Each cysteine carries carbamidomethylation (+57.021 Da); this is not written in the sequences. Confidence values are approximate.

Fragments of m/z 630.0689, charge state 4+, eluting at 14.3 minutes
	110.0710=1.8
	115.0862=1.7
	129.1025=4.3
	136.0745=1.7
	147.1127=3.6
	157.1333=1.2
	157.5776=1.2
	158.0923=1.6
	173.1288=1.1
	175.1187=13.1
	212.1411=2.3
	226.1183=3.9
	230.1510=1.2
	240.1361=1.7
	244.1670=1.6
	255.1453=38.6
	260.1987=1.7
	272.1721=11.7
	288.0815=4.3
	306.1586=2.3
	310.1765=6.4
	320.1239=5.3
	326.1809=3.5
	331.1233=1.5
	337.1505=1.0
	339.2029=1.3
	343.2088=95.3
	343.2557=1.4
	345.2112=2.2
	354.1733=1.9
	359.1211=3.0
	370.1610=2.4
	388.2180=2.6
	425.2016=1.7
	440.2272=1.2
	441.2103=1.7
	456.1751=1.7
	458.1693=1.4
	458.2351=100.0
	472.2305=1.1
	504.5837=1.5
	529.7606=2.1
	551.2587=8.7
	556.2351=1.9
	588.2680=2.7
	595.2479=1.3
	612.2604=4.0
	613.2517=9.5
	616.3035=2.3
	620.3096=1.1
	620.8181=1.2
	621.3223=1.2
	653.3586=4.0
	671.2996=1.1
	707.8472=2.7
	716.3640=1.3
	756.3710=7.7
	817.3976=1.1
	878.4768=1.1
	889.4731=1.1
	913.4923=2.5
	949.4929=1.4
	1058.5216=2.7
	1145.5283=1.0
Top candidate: DKAPLQPQQPPATSPGSGDEKPSGK (90%)
Modified residues: none
Molecular formula: C107H173N31O39
Matched intensity: 10%
Bond coverage: 9 of 24
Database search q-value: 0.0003
Protein: 26S proteasome non-ATPase regulatory subunit 2 (PSMD2, P56701)
Protein positions: 7-31
Taxon: Bos taurus
Order not fixed by the main ion series: D1-Q6, P7-Q8, P11-T13, P15-S17, G18-K21, P22-G24
Identified fragments: 129.1025 (y1-H2O); 147.1127 (y1); 226.1183 (b2-H2O); 388.2180 (y4); 472.2305 (y15+++); 504.5837 (y16+++); 529.7606 (y11++); 653.3586 (b6); 707.8472 (y15++); 756.3710 (y16++); 817.3976 (y8); 878.4768 (b8); 1058.5216 (y11); 1145.5283 (y12)

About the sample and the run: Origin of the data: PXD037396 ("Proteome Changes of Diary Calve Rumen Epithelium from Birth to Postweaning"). Material from Bos taurus was analysed. The sample: strain: Holstein; material: rumen epithelium. Enzyme: trypsin. Data were collected with HCD fragmentation on Q Exactive HF.